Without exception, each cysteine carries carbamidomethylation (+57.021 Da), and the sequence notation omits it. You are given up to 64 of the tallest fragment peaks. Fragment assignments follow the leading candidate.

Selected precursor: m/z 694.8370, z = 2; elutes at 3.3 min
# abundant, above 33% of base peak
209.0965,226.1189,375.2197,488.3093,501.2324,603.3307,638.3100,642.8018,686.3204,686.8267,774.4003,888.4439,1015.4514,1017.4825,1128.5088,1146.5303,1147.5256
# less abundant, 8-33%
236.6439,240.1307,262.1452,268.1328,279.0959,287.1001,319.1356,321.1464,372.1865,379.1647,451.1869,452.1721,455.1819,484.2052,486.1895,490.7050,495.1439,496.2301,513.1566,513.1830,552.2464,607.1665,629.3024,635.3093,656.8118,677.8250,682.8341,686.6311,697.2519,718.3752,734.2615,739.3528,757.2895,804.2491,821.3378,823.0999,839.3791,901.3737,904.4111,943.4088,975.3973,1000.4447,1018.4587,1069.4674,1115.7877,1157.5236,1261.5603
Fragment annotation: 375.2197 y3, 488.3093 y4, 603.3307 y5, 774.4003 y7, 888.4439 y8, 1017.4825 y9, 1146.5303 y10, 372.1865 b3, 501.2324 b4, 901.3737 b8, 451.1869 b8^2, 1128.5088 y10-18, 629.3024 y11-17^2, 226.1189 b2-17, 484.2052 b4-17, 686.3204 parent-17^2, 287.1001 internal GND, 686.8267 parent-17^2 M+1, 1147.5256 y10 M+1
Candidate: NKEENGNDLIDK (confidence 99%)
PTMs: none; Precursor mass error: +1.1 ppm; Organism: Acetivibrio thermocellus; Measured neutral mass: 1387.659 Da; Order not fixed by the main ion series: N1-K2, G6-N7, I10-K12

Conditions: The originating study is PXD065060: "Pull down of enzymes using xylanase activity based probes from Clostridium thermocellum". The sample under study is from Acetivibrio thermocellus DSM 2360. The sample: strain: DSM 2360; material: secretome; medium: MTC medium with cellobiose. Proteolysis was carried out with trypsin. Acquisition was done on timsTOF HT.